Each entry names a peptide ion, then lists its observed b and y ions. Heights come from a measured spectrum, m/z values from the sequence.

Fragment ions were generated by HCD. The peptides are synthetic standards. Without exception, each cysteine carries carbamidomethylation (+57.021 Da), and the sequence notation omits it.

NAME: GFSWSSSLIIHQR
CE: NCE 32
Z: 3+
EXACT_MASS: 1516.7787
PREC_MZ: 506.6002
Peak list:
1. [175.119, 164] "y1"
2. [205.097, 459] "b2"
3. [220.622, 65] "y3(2+)"
4. [277.164, 115] "y4(2+)"
5. [292.129, 180] "b3"
6. [303.178, 262] "y2"
7. [333.706, 98] "y5(2+)"
8. [390.248, 115] "y6(2+)"
9. [433.764, 164] "y7(2+)"
10. [440.236, 770] "y3"
11. [477.280, 246] "y8(2+)"
12. [520.796, 819] "y9(2+)"
13. [553.320, 999] "y4"
14. [613.836, 213] "y10(2+)"
15. [657.352, 393] "y11(2+)"
16. [666.405, 704] "y5"
17. [779.489, 229] "y6"
18. [866.521, 279] "y7"
19. [953.553, 295] "y8"
20. [1040.585, 590] "y9"

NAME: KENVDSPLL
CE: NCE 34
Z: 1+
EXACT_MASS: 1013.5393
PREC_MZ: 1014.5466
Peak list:
1. [245.186, 90] "y2"
2. [258.145, 220] "b2"
3. [342.239, 609] "y3"
4. [372.188, 260] "b3"
5. [429.271, 180] "y4"
6. [471.256, 659] "b4"
7. [544.298, 20] "y5"
8. [586.283, 999] "b5"
9. [673.315, 889] "b6"
10. [757.409, 30] "y7"
11. [770.368, 100] "b7"
12. [883.452, 310] "b8"

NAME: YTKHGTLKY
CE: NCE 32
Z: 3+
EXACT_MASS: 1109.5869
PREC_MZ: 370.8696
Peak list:
1. [182.081, 999] "y1"
2. [265.118, 90] "b2"
3. [294.150, 40] "b5(2+)"
4. [310.176, 689] "y2"
5. [359.698, 440] "y6(2+)"
6. [423.260, 150] "y3"
7. [423.745, 90] "y7(2+)"
8. [465.264, 130] "b8(2+)"
9. [474.269, 290] "y8(2+)"
10. [524.308, 70] "y4"
11. [581.329, 290] "y5"
12. [688.341, 60] "b6"
13. [718.388, 569] "y6"
14. [801.425, 20] "b7"

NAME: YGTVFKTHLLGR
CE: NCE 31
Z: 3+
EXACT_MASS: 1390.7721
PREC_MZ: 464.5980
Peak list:
1. [175.119, 100] "y1"
2. [221.092, 420] "b2"
3. [229.658, 20] "y4(2+)"
4. [232.140, 190] "y2"
5. [298.187, 140] "y5(2+)"
6. [322.140, 150] "b3"
7. [345.224, 460] "y3"
8. [348.711, 150] "y6(2+)"
9. [412.759, 320] "y7(2+)"
10. [458.309, 470] "y4"
11. [467.743, 20] "b8(2+)"
12. [486.293, 999] "y8(2+)"
13. [535.827, 360] "y9(2+)"
14. [586.351, 330] "y10(2+)"
15. [595.367, 370] "y5"
16. [614.862, 879] "y11(2+)"
17. [696.415, 589] "y6"
18. [824.510, 190] "y7"
19. [934.478, 10] "b8"
20. [971.578, 170] "y8"
21. [1070.647, 10] "y9"

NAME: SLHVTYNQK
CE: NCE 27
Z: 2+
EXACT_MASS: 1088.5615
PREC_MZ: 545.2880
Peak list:
1. [147.113, 40] "y1"
2. [201.123, 30] "b2"
3. [275.171, 20] "y2"
4. [338.182, 300] "b3"
5. [389.214, 30] "y3"
6. [408.206, 10] "b7(2+)"
7. [437.251, 100] "b4"
8. [445.230, 999] "y7(2+)"
9. [501.772, 40] "y8(2+)"
10. [538.298, 30] "b5"
11. [552.278, 40] "y4"
12. [653.325, 180] "y5"
13. [752.394, 180] "y6"
14. [815.405, 20] "b7"
15. [889.453, 50] "y7"
16. [943.463, 20] "b8"

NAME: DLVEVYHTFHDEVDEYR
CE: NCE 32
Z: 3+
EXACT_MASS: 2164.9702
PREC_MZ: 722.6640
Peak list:
1. [175.119, 120] "y1"
2. [229.118, 999] "b2"
3. [328.187, 280] "b3"
4. [338.182, 130] "y2"
5. [457.229, 150] "b4"
6. [467.225, 220] "y3"
7. [531.728, 100] "y8(2+)"
8. [556.298, 40] "b5"
9. [582.252, 100] "y4"
10. [655.786, 110] "y10(2+)"
11. [681.320, 100] "y5"
12. [724.315, 360] "y11(2+)"
13. [805.847, 410] "y12(2+)"
14. [810.363, 160] "y6"
15. [855.381, 270] "y13(2+)"
16. [919.903, 619] "y14(2+)"
17. [925.390, 220] "y7"
18. [969.437, 380] "y15(2+)"
19. [1062.449, 100] "y8"
20. [1209.517, 190] "y9"
21. [1310.565, 150] "y10"
22. [1447.624, 20] "y11"

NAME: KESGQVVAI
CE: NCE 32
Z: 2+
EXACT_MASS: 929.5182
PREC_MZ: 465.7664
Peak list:
1. [132.102, 559] "y1"
2. [203.139, 519] "y2"
3. [258.145, 40] "b2"
4. [265.632, 70] "b5(2+)"
5. [302.207, 20] "y3"
6. [315.166, 60] "b6(2+)"
7. [345.177, 10] "b3"
8. [364.701, 30] "b7(2+)"
9. [400.219, 20] "b8(2+)"
10. [530.257, 410] "b5"
11. [629.325, 999] "b6"
12. [728.394, 400] "b7"
13. [799.431, 220] "b8"